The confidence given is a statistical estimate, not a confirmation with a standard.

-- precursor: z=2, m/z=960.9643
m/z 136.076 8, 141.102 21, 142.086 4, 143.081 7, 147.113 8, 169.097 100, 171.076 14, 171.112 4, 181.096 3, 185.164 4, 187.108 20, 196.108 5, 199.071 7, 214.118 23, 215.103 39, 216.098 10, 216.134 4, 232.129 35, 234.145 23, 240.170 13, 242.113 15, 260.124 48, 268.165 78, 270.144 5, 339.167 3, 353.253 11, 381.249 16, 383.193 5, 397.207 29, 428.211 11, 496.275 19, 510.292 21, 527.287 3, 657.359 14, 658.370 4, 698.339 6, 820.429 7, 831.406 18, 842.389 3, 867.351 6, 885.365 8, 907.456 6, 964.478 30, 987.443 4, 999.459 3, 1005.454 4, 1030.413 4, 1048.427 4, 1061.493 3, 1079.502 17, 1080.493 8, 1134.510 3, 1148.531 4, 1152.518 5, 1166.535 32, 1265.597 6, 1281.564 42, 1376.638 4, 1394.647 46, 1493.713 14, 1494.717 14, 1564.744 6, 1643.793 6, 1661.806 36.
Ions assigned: 147.113: y1 +K, 234.145: y2 +S, 397.207: y3 +Y, 510.292: y4 +L, 657.359: y5 +F, 820.429: y6 +Y, 907.456: y7 +S, 964.478: y8 +G, 1079.502: y9 +D, 1166.535: y10 +S, 1281.564: y11 +D, 1394.647: y12 +L, 1493.713: y13 +V, 1564.744: y14 +A, 1661.806: y15 +P, 831.406: y15 2+, 260.124: b2 +(cam)-TT, 428.211: b4 +PA, 527.287: b5 +V, 216.134: y2-H2O, 1061.493: y9-H2O, 1148.531: y10-H2O, 1376.638: y12-H2O, 1643.793: y15-H2O, 242.113: b2-H2O, 339.167: b3-H2O, 232.129: a2, 141.102: PA-CO internal, 169.097: PA internal, 171.112: AV internal, 268.165: PAV internal, 270.144: TPA internal, 381.249: PAVL internal, 496.275: PAVLD internal, 136.076: imm. Y, 1494.717: y13 isotope
Top hit: (cam)-TTPAVLDSDGSYFLYSK
Match probability: 50%
Lower-ranked matches: none of these (prob. 50%)

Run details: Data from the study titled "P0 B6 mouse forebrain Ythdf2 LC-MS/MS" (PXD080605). The sample was digested using trypsin. Spectra were recorded on Q Exactive Plus using HCD fragmentation.